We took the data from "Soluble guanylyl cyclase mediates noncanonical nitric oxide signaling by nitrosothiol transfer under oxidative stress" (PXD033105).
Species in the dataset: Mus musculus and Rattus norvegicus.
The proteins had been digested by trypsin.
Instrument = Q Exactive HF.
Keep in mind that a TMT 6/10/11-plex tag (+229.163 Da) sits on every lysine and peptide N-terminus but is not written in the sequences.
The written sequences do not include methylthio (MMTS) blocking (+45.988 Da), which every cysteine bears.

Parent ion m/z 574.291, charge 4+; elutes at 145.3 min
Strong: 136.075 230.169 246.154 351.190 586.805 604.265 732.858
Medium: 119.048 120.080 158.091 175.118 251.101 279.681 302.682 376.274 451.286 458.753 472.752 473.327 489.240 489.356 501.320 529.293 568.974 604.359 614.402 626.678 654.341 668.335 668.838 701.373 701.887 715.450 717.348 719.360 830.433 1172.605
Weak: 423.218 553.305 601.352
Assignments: 136.075 Y immonium; 158.091 y1-NH3; 175.118 y1; 230.169 whole tag; 246.154 y2; 351.190 b4²⁺; 423.218 b6²⁺; 472.752 b7²⁺; 489.240 y4; 529.293 b8²⁺; 586.805 b9²⁺; 604.265 y5; 668.335 b10²⁺; 668.838 b10²⁺+i; 701.373 b4; 717.348 y6; 732.858 b11²⁺; 830.433 y7; 1172.605 b9
Peptide call: RAEDGSVIDYELIDQDAR
Confidence: very high, 99%
Lower-ranked matches: none
Elemental formula: C94[13C]4H157N26[15N]O36
Calculated mass: 2293.1389 Da
Cleavages seen: 12 of 17
Stretches of unproven order: R1-D4, G5-S6, Q15-D16